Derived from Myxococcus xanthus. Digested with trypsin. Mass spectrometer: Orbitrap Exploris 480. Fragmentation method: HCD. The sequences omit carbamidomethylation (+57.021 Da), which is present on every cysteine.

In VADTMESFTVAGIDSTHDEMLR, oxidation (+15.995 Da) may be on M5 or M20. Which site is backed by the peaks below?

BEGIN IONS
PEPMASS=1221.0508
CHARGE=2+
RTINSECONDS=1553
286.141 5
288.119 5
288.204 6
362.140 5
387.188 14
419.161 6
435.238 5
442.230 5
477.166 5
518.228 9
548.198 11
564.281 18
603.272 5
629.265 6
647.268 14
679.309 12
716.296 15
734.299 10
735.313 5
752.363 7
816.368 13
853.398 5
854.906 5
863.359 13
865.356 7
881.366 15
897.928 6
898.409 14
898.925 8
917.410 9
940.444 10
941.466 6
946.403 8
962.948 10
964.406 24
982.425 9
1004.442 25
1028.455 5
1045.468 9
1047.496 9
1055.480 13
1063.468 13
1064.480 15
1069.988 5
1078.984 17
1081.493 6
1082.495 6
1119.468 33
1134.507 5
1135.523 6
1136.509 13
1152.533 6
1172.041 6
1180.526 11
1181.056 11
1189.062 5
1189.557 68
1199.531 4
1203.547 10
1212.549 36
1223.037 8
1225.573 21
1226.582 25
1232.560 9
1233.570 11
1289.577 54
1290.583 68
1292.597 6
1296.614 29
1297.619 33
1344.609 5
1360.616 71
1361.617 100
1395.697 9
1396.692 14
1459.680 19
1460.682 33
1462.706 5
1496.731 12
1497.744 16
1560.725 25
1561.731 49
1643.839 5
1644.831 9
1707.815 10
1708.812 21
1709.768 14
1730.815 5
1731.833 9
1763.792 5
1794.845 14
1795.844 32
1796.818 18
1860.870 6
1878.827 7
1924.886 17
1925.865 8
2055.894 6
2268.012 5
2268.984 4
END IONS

M20 is the site: VADTMESFTVAGIDSTHDEM(ox)LR. There is a fit between y9 at 1119.468, y11 at 1289.577 and y12 at 1360.616 and M20, and none between y9 at 1119.468, y11 at 1289.577 and y12 at 1360.616 and M5.

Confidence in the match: 0.99
Identified fragments: 286.141 -> b3 | 288.119 -> int ADT | 288.204 -> y2 | 362.140 -> int TME | 387.188 -> b4 | 419.161 -> int ADTM | 435.238 -> y3 | 477.166 -> int DTME | 518.228 -> b5 | 564.281 -> y4 | 629.265 -> b6-H2O | 647.268 -> b6 | 679.309 -> y5 | 716.296 -> b7-H2O | 734.299 -> b7 | 816.368 -> y6 | 863.359 -> b8-H2O | 881.366 -> b8 | 897.928 -> y16^2 | 917.410 -> y7 | 940.444 -> y8-CH4SO | 964.406 -> b9-H2O | 982.425 -> b9 | 1004.442 -> y8 | 1055.480 -> y9-CH4SO | 1063.468 -> b10-H2O | 1064.480 -> b10-H2O+i | 1069.988 -> y19-NH3^2 | 1081.493 -> b10 | 1082.495 -> b10+i | 1119.468 -> y9 | 1134.507 -> b11-H2O | 1152.533 -> b11 | 1212.549 -> p-NH3^2 | 1232.560 -> y10 | 1233.570 -> y10+i | 1289.577 -> y11 | 1290.583 -> y11+i | 1296.614 -> y12-CH4SO | 1297.619 -> y12-CH4SO+i | 1360.616 -> y12 | 1361.617 -> y12+i | 1395.697 -> y13-CH4SO | 1396.692 -> y13-CH4SO+i | 1459.680 -> y13 | 1460.682 -> y13+i | 1496.731 -> y14-CH4SO | 1497.744 -> y14-CH4SO+i | 1560.725 -> y14 | 1707.815 -> y15 | 1794.845 -> y16